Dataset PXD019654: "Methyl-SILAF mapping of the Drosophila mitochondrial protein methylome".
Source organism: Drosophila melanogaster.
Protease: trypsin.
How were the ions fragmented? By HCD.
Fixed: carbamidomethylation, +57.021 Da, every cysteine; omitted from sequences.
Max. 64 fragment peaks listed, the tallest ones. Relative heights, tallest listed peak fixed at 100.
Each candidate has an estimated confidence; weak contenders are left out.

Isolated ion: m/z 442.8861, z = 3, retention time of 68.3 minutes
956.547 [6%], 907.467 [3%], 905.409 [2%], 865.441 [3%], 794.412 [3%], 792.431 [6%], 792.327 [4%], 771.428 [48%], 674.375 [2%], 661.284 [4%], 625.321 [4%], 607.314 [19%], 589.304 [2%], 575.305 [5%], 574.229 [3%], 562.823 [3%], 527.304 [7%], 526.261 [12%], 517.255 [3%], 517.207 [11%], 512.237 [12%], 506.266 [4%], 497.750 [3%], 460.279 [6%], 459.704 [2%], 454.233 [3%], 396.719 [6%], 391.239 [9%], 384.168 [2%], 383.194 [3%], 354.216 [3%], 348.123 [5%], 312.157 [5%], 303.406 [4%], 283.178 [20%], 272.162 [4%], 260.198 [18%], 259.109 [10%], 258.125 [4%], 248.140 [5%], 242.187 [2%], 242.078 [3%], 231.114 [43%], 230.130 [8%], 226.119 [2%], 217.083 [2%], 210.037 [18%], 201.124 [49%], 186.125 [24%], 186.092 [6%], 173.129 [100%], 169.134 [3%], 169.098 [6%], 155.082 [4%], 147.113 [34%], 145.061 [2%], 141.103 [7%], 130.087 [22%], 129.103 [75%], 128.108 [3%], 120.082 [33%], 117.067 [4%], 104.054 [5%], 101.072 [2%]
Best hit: QFGSDGKTDMLK, firm
Elemental formula: C56H91N15O20S | Mass error: +6.0 ppm | Explained intensity: 41% | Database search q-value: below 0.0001 | Residues whose order the peaks leave open: Q1-F2, G6-K7
Fragment annotation: 101.072 -> a1, 104.054 -> immonium M, 120.082 -> immonium F, 129.103 -> y1-H2O, 130.087 -> y1-NH3, 147.113 -> y1, 242.187 -> y2-H2O, 248.140 -> a2, 258.125 -> b2-H2O, 259.109 -> b2-NH3, 260.198 -> y2, 348.123 -> internal-TDM, 391.239 -> y3, 396.719 -> y7 2+, 454.233 -> y8 2+, 459.704 -> b9-H2O 2+, 497.750 -> y9 2+, 506.266 -> y4, 517.207 -> b5-H2O, 517.255 -> y10-H2O 2+, 526.261 -> y10 2+, 574.229 -> b6-H2O, 589.304 -> y5-H2O, 607.314 -> y5, 792.431 -> y7, 907.467 -> y8
Looks chimeric with: SLAPGKPVDAEIK [z=3] - 201.124 -> b2, 272.162 -> b3, 460.279 -> y4, 575.305 -> y5, 674.375 -> y6, 771.428 -> y7, 956.547 -> y9